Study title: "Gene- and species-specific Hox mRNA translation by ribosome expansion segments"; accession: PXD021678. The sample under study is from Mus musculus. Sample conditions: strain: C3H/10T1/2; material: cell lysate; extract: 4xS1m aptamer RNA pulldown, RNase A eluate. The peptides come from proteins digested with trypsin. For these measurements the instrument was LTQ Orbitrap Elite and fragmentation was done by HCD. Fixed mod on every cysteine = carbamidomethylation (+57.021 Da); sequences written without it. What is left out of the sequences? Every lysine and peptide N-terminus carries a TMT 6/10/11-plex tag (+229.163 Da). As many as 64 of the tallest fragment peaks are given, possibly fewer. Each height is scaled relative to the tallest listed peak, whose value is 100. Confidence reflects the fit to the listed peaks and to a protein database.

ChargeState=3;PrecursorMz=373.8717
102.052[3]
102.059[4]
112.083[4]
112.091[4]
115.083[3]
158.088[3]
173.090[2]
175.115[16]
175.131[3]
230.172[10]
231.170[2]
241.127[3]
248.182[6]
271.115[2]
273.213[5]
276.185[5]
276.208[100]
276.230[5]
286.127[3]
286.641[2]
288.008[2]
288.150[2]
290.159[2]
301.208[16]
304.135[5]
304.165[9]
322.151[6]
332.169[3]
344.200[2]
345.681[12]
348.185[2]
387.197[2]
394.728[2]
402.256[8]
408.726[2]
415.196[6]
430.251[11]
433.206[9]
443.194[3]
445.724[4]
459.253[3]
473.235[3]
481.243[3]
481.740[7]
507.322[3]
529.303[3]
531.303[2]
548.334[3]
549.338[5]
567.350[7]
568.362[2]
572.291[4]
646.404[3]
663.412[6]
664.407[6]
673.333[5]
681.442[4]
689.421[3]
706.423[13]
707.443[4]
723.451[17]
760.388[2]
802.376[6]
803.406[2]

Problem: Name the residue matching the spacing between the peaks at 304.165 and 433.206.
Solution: Gap: 129.041 | Match: glutamate (E) | Residue mass: 129.043

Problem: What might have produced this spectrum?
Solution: AETREER
How sure: 95%

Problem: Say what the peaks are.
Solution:
- 301.21: b1
- 345.68: y5^2
- 430.25: b2
- 230.17: cleaved tag
- 304.17: y2
- 433.21: y3
- 402.26: a2
- 802.38: y6-NH3
- 415.20: y3-H2O
- 273.21: a1
- 673.33: y5-NH3
- 344.20: b4^2
- 531.30: b3
- 408.73: b5^2
- 286.64: y4-NH3^2
- 387.20: int. ETR